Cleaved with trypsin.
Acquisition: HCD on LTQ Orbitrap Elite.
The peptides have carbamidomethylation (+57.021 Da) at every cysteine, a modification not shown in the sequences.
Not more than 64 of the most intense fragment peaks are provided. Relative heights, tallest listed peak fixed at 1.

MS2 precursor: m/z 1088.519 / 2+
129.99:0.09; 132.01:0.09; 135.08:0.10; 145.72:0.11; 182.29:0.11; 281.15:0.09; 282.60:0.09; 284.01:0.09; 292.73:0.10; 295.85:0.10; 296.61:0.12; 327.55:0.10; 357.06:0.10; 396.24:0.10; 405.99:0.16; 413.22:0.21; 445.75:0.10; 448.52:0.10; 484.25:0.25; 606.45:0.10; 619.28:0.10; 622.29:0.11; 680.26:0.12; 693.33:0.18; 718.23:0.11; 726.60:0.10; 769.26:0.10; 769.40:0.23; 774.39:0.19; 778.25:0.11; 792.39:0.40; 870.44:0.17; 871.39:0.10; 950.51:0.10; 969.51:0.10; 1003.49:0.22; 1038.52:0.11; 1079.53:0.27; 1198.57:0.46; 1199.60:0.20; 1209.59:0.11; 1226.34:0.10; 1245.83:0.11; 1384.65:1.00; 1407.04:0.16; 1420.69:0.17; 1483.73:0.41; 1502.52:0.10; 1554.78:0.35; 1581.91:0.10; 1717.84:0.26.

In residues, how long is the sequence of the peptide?
The peptide has 19 residues.

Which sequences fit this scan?
GINSSYAVWNDVTGK[+100.0160]AHEK, firm, 99%

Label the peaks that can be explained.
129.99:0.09 n/a; 132.01:0.09 n/a; 135.08:0.10 n/a; 145.72:0.11 n/a; 182.29:0.11 n/a; 281.15:0.09 n/a; 282.60:0.09 n/a; 284.01:0.09 n/a; 292.73:0.10 n/a; 295.85:0.10 n/a; 296.61:0.12 n/a; 327.55:0.10 n/a; 357.06:0.10 n/a; 396.24:0.10 n/a; 405.99:0.16 n/a; 413.22:0.21 y3+; 445.75:0.10 n/a; 448.52:0.10 n/a; 484.25:0.25 y4+; 606.45:0.10 n/a; 619.28:0.10 n/a; 622.29:0.11 b6+; 680.26:0.12 n/a; 693.33:0.18 b7+; 718.23:0.11 n/a; 726.60:0.10 n/a; 769.26:0.10 n/a; 769.40:0.23 y6+; 774.39:0.19 b8-H2O+; 778.25:0.11 n/a; 792.39:0.40 b8+; 870.44:0.17 y7+; 871.39:0.10 n/a; 950.51:0.10 n/a; 969.51:0.10 y8+; 1003.49:0.22 y17++; 1038.52:0.11 n/a; 1079.53:0.27 precursor-H2O++; 1198.57:0.46 y10+; 1199.60:0.20 n/a; 1209.59:0.11 n/a; 1226.34:0.10 n/a; 1245.83:0.11 n/a; 1384.65:1.00 y11+; 1407.04:0.16 n/a; 1420.69:0.17 n/a; 1483.73:0.41 y12+; 1502.52:0.10 n/a; 1554.78:0.35 y13+; 1581.91:0.10 n/a; 1717.84:0.26 y14+.